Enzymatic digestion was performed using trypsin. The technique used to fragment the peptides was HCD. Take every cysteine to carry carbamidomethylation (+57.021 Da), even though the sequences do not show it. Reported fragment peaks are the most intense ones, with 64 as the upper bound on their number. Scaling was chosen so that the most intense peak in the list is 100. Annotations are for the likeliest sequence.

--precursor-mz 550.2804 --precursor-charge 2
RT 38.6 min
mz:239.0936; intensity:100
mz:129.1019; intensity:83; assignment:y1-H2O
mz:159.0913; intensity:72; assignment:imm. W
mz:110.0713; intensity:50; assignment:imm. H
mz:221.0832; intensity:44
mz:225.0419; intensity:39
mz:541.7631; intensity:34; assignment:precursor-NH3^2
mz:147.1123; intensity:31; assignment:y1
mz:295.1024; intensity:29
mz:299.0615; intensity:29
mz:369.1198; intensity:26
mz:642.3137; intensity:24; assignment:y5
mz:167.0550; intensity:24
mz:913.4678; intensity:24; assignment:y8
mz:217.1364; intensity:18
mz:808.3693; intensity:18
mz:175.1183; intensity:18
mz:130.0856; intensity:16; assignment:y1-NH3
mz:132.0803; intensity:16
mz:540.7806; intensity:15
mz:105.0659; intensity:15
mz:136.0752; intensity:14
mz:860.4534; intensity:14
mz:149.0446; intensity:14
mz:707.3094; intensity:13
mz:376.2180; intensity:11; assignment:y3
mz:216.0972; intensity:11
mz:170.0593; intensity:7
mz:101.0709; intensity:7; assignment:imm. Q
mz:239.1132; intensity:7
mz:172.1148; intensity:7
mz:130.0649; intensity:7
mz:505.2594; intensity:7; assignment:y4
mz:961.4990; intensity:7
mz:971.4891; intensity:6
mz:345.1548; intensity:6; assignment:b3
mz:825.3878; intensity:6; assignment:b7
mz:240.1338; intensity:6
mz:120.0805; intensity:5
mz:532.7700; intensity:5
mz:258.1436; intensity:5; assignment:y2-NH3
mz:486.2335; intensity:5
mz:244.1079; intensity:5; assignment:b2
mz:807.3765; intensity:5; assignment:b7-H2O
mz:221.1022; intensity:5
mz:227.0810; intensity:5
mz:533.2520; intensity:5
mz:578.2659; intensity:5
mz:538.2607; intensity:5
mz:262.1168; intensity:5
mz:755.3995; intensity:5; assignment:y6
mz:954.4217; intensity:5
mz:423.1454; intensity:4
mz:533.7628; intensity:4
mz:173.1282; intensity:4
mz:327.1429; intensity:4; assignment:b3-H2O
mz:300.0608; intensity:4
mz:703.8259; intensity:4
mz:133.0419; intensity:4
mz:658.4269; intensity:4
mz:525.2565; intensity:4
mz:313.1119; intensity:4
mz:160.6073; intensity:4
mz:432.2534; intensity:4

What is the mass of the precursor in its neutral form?
M = (m/z − 1.00728) × 2 = 1098.546 Da.

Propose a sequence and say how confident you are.
WGTLHETQK (99%)

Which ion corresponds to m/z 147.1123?
Identity of m/z 147.1123: y1 - the last residue (K), charge 1+.

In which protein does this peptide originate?
Inositol 1,4,5-trisphosphate receptor-interacting protein-like 1 (ITPRIPL1, Q6GPH6), residues 226 to 234.